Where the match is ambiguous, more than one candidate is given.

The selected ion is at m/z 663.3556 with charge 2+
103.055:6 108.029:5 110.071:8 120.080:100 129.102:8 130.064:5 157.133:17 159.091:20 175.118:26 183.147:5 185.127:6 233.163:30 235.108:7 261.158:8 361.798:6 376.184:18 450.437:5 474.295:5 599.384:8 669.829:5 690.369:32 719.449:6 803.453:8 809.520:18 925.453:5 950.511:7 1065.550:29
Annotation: 175.118 y1 +R | 474.295 y4 +SIV | 690.369 y6 +SE | 803.453 y7 +I | 950.511 y8 +F | 1065.550 y9 +D | 261.158 b2 +FL | 376.184 b3 +D | 233.163 a2 | 120.080 imm F
Interpretation: FLDFISESIVR - firm, 99%
Modifications: none | Calculated mass: 1324.7027 Da | Error: -4.6 ppm | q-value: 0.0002 | Protein's organism: Streptomyces coelicolor | Order not fixed by the main ion series: F1-L2, S6-E7, S8-V10

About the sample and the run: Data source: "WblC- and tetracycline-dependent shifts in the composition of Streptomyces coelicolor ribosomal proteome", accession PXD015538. The sample was prepared from Streptomyces coelicolor A3(2). Sample conditions: strain: A3(2); material: 70S ribosome fraction; genotype: wild type; treatment: untreated. Proteolytic enzyme: trypsin. Data were collected with HCD fragmentation on Q Exactive.